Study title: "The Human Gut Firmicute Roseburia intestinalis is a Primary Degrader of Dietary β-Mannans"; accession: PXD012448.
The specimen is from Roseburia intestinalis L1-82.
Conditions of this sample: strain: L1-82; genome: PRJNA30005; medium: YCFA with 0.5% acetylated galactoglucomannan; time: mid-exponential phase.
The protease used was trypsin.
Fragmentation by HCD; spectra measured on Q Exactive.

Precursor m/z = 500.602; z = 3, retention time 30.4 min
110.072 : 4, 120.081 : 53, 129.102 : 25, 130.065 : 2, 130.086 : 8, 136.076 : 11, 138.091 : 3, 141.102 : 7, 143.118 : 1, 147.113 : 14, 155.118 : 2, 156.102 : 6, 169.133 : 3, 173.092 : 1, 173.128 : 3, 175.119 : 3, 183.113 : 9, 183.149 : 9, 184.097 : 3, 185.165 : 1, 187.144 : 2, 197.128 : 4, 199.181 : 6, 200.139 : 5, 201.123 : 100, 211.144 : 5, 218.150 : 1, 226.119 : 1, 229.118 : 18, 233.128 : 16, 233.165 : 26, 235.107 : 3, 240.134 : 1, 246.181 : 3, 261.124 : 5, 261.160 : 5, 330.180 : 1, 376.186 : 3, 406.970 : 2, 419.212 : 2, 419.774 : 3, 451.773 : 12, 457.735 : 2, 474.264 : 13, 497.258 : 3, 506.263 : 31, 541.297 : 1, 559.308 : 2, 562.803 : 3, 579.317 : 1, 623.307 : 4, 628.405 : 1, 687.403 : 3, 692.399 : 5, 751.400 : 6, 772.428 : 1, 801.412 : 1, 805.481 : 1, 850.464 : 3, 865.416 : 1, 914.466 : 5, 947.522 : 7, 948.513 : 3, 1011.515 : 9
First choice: DLFLPYKEM[Oxidation]TVK
ID confidence: confident
Matched intensity: 78% | Cleavages seen: 8 of 11 | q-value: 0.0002 | Protein match: Conserved virulence factor B (cvfB, C7G5B4) | Species: Roseburia intestinalis | Neutral mass: 1498.784 Da | Order not fixed by the main ion series: D1-L2, E8-T10
Matched peaks:
147.113,y1 +K
246.181,y2 +V
623.307,y5 +EM[Oxidation]T
751.400,y6 +K
914.466,y7 +Y
457.735,y7(2+)
1011.515,y8 +P
506.263,y8(2+)
562.803,y9(2+) +L
229.118,b2 +DL
376.186,b3 +F
129.102,y1-H2O
130.086,y1-NH3
559.308,y5-CH4SO
687.403,y6-CH4SO
850.464,y7-CH4SO
947.522,y8-CH4SO
474.264,y8-CH4SO(2+)
497.258,y8-H2O(2+)
201.123,a2
183.149,internal-LP-CO
211.144,internal-LP
233.128,internal-PY-CO
233.165,internal-LF-CO
261.124,internal-PY
261.160,internal-LF
120.081,imm F
136.076,imm Y